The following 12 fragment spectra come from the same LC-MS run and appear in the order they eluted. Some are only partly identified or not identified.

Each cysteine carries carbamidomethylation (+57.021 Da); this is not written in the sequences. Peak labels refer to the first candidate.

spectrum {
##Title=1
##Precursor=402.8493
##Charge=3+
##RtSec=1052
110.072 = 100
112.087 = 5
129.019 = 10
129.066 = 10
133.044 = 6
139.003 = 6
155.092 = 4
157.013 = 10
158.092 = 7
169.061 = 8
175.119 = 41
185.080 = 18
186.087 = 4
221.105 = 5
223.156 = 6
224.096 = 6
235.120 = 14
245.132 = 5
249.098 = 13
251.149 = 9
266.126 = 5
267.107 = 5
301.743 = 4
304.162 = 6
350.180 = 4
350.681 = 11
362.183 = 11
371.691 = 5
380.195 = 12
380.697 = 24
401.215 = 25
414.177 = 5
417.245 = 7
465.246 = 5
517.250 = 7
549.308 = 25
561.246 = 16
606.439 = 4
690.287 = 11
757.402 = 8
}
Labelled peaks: 175.119: y1 +R; 304.162: y2 +E; 401.215: y3 +P; 561.246: y4 +C; 690.287: y5 +E; 414.177: y6++ +H; 251.149: b2 +HL; 380.195: b3 +E; 517.250: b4 +H; 158.092: y1-NH3; 362.183: b3-H2O; 223.156: a2; 249.098: internal EH-H2O; 267.107: internal EH; 110.072: imm H; 112.087: imm R-NH3; 133.044: imm C(cam)
Assignment: HLEHECPER
Estimated confidence: high, 99%

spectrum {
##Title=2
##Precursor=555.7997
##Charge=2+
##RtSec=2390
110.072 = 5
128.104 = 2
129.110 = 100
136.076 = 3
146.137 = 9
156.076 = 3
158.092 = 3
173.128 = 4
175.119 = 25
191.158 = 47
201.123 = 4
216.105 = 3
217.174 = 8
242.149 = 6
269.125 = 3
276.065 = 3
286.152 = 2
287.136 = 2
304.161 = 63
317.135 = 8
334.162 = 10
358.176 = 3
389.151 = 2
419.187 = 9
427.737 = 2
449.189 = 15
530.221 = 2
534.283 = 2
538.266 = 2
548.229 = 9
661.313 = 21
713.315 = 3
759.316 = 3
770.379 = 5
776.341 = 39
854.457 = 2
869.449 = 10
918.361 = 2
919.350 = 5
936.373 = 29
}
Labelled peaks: 175.119: y1 +R; 770.379: y6; 869.449: y7 +V; 242.149: b2 +IQ; 158.092: y1-NH3; 110.072: imm H
Assignment: IQVTEEVHR
Estimated confidence: fairly high, 90%

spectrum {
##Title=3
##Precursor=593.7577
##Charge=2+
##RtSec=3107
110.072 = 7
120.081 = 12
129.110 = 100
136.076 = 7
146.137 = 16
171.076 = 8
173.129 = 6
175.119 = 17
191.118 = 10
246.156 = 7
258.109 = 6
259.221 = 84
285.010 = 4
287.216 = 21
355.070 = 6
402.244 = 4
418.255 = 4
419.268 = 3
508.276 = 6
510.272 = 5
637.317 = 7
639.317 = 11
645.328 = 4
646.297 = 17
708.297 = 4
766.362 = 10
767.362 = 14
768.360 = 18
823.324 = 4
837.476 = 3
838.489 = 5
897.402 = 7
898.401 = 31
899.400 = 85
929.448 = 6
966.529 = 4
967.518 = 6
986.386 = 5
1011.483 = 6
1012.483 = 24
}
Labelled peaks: 175.119: y1 +R; 708.297: y6; 823.324: y7 +D; 986.386: y8 +Y; 173.129: a2; 136.076: imm Y
Assignment: VTYDMTEGDR
Estimated confidence: fairly high, 90%

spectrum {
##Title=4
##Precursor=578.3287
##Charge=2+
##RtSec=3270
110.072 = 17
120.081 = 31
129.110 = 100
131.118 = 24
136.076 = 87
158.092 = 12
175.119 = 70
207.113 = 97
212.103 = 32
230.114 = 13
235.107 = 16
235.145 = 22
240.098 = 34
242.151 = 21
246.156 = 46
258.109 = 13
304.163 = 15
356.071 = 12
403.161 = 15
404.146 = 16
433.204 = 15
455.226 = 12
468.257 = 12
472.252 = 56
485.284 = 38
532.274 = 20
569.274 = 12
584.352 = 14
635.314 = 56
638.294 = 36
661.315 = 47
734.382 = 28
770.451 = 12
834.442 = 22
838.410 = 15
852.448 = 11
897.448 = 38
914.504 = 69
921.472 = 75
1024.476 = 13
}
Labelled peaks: 175.119: y1 +R; 485.284: y4 +PVN; 584.352: y5 +V; 770.451: y7 +SV; 914.504: y9 +GS; 242.151: b2 +LQ; 158.092: y1-NH3; 468.257: y4-NH3; 455.226: b5-H2O
Assignment: LQGSSVVPVNR
Estimated confidence: high, 99%
Apparently also in the isolation window: QEYVYPEAR (2+), giving 246.156: y2; 258.109: b2; 472.252: y4; 635.314: y5; 734.382: y6; 897.448: y7

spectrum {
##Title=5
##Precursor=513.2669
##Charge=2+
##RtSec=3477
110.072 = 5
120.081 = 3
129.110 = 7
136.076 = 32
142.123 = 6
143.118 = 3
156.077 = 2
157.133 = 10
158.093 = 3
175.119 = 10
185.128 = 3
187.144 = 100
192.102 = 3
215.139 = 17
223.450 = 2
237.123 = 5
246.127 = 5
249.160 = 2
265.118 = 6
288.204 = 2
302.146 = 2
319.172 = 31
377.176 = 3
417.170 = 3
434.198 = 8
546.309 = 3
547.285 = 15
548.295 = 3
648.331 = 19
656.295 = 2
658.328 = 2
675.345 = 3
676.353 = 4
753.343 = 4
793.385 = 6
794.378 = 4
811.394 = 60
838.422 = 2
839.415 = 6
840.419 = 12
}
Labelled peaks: 175.119: y1 +R; 319.172: y3 +GS; 434.198: y4 +D; 547.285: y5 +I; 648.331: y6 +T; 811.394: y7 +Y; 215.139: b2 +TI; 158.093: y1-NH3; 302.146: y3-NH3; 417.170: y4-NH3; 793.385: y7-H2O; 187.144: a2; 237.123: internal YT-CO; 265.118: internal YT; 136.076: imm Y
Assignment: TIYTIDGSR
Estimated confidence: high, 99%

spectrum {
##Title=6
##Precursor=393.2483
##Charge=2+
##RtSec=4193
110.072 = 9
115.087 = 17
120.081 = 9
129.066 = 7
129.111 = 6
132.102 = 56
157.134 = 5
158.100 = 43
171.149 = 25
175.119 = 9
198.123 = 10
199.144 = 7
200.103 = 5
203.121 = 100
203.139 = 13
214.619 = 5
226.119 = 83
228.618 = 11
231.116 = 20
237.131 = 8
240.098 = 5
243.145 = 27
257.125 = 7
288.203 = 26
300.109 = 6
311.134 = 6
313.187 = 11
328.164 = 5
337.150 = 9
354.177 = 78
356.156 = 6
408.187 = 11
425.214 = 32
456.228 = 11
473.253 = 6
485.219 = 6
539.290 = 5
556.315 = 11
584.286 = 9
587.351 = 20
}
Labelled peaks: 175.119: y1 +R; 288.203: y2 +L; 587.351: y5 +ALD; 199.144: b2 +VV; 171.149: a2
Assignment: VVALDLR
Estimated confidence: fairly high, 85%

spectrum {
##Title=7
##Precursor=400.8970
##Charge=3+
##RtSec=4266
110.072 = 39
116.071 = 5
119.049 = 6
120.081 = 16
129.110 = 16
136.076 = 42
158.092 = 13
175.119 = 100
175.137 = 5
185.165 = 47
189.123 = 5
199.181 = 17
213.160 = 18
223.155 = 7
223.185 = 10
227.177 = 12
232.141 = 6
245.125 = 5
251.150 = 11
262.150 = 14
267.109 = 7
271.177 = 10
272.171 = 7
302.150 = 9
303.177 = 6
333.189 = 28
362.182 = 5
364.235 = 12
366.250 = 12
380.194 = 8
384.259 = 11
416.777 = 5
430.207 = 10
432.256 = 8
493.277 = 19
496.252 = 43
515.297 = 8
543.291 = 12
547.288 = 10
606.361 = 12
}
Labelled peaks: 175.119: y1 +R; 262.150: y2 +S; 333.189: y3 +A; 496.252: y4 +Y; 227.177: b2 +LL; 364.235: b3 +H; 493.277: b4 +E; 606.361: b5 +L; 158.092: y1-NH3; 245.125: y2-NH3; 199.181: a2; 185.165: internal LV-CO; 213.160: internal LV; 223.155: internal LH-CO; 251.150: internal LH; 267.109: internal HE; 362.182: internal LHE-H2O; 380.194: internal LHE; 110.072: imm H; 136.076: imm Y
Assignment: LLHELVYASR
Estimated confidence: high, 99%

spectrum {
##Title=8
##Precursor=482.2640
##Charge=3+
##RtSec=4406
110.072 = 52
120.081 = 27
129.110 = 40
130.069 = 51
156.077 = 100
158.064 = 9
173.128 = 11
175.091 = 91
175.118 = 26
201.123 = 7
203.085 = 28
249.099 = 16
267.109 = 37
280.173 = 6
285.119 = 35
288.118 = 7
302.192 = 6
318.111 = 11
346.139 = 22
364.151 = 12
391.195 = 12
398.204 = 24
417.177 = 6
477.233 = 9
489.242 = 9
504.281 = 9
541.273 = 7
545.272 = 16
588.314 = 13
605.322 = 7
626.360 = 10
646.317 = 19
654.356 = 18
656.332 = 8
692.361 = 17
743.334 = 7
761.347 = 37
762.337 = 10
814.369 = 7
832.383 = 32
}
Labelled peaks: 175.118: y1 +R; 391.195: y3 +TD; 504.281: y4 +L; 605.322: y5 +T; 692.361: y6 +S; 541.273: b5; 654.356: b6 +L; 626.360: a6
Assignment: GERPTLVSTLTDR
Estimated confidence: fairly high, 90%

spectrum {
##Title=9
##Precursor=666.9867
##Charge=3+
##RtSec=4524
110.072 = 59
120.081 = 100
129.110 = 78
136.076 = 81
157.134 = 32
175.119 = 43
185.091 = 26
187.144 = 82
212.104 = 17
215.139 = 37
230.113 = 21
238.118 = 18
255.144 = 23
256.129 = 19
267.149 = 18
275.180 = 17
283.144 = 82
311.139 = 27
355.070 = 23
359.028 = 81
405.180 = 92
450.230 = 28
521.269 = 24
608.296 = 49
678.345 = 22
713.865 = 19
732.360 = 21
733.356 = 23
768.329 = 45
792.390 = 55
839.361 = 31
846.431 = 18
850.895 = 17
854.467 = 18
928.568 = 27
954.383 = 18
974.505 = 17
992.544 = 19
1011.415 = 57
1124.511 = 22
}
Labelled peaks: 175.119: y1 +R; 450.230: y4 +STS; 521.269: y5 +A; 608.296: y6 +S; 768.329: y7 +C; 839.361: y8 +A; 954.383: y9 +D; 1011.415: y10 +G; 1124.511: y11 +L; 215.139: b2 +TL; 187.144: a2
Assignment: TLTSSGQVTLGDACSASTSR
Estimated confidence: high, 99%

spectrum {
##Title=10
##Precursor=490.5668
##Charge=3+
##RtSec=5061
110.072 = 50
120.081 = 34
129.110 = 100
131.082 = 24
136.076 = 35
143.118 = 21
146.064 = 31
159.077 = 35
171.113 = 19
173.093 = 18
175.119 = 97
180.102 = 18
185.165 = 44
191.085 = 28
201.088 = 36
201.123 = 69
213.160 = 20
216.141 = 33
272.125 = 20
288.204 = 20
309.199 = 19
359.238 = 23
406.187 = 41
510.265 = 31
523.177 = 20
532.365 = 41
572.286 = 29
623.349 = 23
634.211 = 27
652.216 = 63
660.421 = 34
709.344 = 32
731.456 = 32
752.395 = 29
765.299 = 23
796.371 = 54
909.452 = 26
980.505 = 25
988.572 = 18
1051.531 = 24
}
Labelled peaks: 175.119: y1 +R; 572.286: y4 +SYF; 709.344: y5 +H; 796.371: y6 +S; 909.452: y7 +L; 980.505: y8 +A; 1051.531: y9 +A; 191.085: a2; 272.125: internal AEA; 110.072: imm H; 120.081: imm F; 136.076: imm Y
Assignment: MSAEAALSHSYFR
Estimated confidence: high, 99%

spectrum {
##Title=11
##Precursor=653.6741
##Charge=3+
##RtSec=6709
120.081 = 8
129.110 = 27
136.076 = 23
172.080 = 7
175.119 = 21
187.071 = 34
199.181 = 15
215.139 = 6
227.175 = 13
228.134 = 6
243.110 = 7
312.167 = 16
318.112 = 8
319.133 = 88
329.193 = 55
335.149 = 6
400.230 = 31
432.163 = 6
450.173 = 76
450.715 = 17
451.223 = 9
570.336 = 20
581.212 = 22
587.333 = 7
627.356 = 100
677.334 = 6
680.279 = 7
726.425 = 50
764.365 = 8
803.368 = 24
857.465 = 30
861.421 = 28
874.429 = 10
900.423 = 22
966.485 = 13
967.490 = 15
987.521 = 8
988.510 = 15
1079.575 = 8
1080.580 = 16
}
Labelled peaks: 175.119: y1 +R; 335.149: y2 +C; 803.368: y6; 900.423: y7 +P; 450.715: y7++; 215.139: b2 +IT; 136.076: imm Y
Assignment: ITNQVIYLNPPIEECR
Estimated confidence: fairly high, 90%

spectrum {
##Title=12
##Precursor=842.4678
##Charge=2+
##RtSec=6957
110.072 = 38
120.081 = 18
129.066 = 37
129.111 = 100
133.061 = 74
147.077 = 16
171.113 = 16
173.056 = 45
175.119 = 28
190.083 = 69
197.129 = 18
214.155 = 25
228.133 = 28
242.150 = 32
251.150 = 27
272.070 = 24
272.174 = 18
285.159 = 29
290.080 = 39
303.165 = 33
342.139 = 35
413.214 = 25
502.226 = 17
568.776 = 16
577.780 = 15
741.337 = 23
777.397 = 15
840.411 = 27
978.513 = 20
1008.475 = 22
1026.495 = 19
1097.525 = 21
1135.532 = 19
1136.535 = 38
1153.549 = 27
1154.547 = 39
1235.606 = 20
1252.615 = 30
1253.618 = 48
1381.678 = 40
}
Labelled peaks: 175.119: y1 +R; 251.150: b2 +LH; 777.397: y13-NH3++; 110.072: imm H
Assignment: LHTCLLTSLPPLYR
Estimated confidence: low, 45%

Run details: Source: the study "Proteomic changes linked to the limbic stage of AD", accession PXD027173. The specimen is from Homo sapiens. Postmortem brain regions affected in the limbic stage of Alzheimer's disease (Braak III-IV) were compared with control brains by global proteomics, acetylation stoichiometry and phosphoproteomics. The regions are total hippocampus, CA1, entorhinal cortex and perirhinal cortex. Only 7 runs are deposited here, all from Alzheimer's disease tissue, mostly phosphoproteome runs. The sample: material: brain tissue, entorhinal cortex; clinical group: Alzheimer's disease (Braak stage III-IV); extract: NAS-d3 chemical acetylation, unenriched peptides (global proteome and acetylome). Digestion of the proteins employed trypsin. The fragmentation method was HCD, and the measurements were made on Q Exactive HF.